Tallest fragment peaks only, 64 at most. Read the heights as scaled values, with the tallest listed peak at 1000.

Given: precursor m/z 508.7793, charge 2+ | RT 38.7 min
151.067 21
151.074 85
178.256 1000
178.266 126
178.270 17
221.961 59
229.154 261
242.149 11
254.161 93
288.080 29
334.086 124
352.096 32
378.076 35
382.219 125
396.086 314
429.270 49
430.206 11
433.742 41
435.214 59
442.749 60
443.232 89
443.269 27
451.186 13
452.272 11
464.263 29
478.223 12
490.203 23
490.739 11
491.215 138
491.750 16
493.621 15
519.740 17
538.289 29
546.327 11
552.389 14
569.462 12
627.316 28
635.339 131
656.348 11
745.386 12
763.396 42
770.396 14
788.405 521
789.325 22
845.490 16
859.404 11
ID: RPQPPPDPL
Estimated confidence: very strong, 99%
Precursor error: -1.0 ppm
Explained intensity: 35%
Cleavages seen: 5 of 8
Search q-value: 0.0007
Protein: Fermitin family homolog 3 (FERMT3, Q86UX7)
Fragment assignments: y2 (229.154), b2 (254.161), b3 (382.219), b8^2 (443.232), y5 (538.289), y6 (635.339), b6-NH3 (656.348), y7-H2O (745.386), y7 (763.396), b7-H2O (770.396), b7 (788.405)

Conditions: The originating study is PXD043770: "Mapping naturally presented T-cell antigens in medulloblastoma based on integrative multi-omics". Organism(s): Homo sapiens. Recorded for this sample: material: brain tumor tissue; clinical group: medulloblastoma; extract: HLA class I immunoprecipitation (W6/32). Was there a digestion step? No, the peptides were measured without protease treatment. The instrument was Orbitrap Fusion Lumos, and the fragmentation method was CID.